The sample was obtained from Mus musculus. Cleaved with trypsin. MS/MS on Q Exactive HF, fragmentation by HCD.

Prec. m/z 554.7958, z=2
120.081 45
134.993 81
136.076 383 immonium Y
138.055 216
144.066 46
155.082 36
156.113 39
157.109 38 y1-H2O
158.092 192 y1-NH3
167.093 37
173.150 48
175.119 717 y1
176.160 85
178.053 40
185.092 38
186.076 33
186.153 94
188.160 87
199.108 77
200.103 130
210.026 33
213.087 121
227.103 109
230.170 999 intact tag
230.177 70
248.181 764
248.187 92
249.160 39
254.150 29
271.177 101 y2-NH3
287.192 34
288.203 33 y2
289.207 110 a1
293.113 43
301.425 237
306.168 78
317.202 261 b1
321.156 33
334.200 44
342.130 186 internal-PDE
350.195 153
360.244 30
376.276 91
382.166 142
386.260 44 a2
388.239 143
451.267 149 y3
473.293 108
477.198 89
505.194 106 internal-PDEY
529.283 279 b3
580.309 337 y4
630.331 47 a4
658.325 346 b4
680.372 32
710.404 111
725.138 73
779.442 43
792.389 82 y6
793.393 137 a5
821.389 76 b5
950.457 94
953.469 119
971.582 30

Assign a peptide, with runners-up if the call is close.
- [TMT6plex]-SPDEYLR	0.95

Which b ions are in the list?
b1, b3, b4 and b5.

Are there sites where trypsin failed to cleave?
No missed cleavages.

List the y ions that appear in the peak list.
y1, y2, y3, y4 and y6.